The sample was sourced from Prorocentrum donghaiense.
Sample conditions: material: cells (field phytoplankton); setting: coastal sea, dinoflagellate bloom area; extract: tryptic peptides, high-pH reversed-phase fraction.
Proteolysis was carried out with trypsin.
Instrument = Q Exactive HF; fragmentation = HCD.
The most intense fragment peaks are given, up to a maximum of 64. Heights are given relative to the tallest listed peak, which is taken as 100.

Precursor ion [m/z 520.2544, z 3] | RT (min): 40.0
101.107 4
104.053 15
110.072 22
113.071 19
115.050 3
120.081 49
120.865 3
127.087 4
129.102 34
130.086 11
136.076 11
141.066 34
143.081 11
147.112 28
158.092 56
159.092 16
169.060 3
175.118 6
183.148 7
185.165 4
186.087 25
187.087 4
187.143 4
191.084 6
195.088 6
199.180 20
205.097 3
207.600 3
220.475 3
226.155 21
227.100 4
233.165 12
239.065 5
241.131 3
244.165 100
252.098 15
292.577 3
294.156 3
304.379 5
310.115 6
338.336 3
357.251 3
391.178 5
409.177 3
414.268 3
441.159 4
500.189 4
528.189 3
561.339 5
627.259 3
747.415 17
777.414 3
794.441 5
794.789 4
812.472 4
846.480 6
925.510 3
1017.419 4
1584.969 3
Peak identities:
147.11 y1 +K
244.17 y2 +P
357.25 y3 +L
561.34 y5 +GF
747.42 y6 +W
846.48 y7 +V
186.09 b2 +NA
129.10 y1-H2O
130.09 y1-NH3
226.16 y2-H2O
169.06 b2-NH3
158.09 a2
195.09 int GH
205.10 int GF
294.16 int GHV
310.12 int DGH
391.18 int WGF
101.11 imm K
104.05 imm M
110.07 imm H
120.08 imm F
159.09 imm W
Top hit: NASMDGHVWGFLPK [firm, 99%]
Modified residues: none
Cleavages seen: 7 of 13
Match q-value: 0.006
Protein match: Mitochondrial inner membrane protease subunit (PCOR1329_LOCUS27365, A0ABN9S7W9)
Location: 1229-1242
Observed mass: 1557.741 Da
Residues whose order the peaks leave open: N1-A2, S3-H7, G10-F11